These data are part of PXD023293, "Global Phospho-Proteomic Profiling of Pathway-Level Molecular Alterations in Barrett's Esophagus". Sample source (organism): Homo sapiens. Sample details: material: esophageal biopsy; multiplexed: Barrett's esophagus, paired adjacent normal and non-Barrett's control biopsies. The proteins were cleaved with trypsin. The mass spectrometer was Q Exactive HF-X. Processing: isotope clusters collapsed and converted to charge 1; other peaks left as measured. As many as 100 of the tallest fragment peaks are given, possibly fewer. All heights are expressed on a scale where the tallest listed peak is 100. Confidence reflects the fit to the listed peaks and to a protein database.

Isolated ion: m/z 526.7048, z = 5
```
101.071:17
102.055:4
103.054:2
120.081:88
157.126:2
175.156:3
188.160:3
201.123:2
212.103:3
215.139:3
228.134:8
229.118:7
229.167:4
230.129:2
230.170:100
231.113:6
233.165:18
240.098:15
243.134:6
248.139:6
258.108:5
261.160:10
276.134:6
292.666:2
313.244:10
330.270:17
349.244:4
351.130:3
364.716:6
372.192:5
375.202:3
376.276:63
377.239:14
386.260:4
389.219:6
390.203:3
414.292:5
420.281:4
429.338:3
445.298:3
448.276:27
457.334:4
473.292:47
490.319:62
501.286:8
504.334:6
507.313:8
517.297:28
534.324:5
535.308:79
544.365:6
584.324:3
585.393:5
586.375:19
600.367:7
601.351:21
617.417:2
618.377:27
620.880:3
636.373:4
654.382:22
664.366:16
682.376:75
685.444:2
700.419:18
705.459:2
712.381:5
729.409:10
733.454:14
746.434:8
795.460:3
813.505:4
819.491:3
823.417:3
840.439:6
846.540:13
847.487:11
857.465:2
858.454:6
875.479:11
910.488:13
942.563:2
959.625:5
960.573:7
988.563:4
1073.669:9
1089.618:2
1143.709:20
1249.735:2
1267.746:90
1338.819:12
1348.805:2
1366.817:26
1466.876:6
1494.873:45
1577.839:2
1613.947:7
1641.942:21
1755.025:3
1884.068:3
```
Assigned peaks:
101.071,Imm-Q
102.055,Imm-E
120.081,Imm-F
201.123,internal-ID-28
215.139,internal-LE-28
228.134,internal-VQ
229.118,internal-ID
230.170,intact tag
233.165,internal-FI-28
240.098,internal-EQ-18
243.134,internal-LE
248.139,internal-QF-28
258.108,internal-EQ
261.160,internal-FI
276.134,internal-QF
349.244,a1
372.192,internal-FLE-18
375.202,internal-VQF
376.276,y1
377.239,b1
389.219,internal-QFL
390.203,internal-FLE
420.281,a2
429.338,internal-K[TMT6plex]V-28
448.276,b2
457.334,internal-K[TMT6plex]V
473.292,y2-17
490.319,y2
507.313,a3
517.297,b3-18
535.308,b3
585.393,internal-K[TMT6plex]VQ
586.375,internal-IDK[TMT6plex]
600.367,y3-18
601.351,y3-17
618.377,y3
654.382,a4
664.366,b4-18
682.376,b4
685.444,internal-IDK[TMT6plex]V
700.419,internal-DK[TMT6plex]VQ
729.409,y4-17
746.434,y4
795.460,b5
857.465,y5-18
858.454,y5-17
875.479,y5
910.488,b6
988.563,y6
1249.735,b7-18
1267.746,b7
1338.819,a8
1348.805,b8-18
1366.817,b8
1466.876,a9
1494.873,b9
1613.947,a10
1641.942,b10
1755.025,b11
1884.068,b12
Proposed sequence: [TMT6plex]-FASFIDK[TMT6plex]VQFLEQQNK[TMT6plex] (prob. 99%)
PTMs: a TMT 6/10/11-plex tag on the N-terminus, a TMT 6/10/11-plex tag on K7 and a TMT 6/10/11-plex tag on K16
Molecular formula: C114[13C]12H196N25[15N]3O32
Calculated monoisotopic mass: 2628.4884 Da
Mass error: -0.3 ppm
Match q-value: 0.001
Source protein: Keratin, type II cytoskeletal 4 (KRT4, P19013)
Protein's organism: Homo sapiens
Residues whose order the peaks leave open: none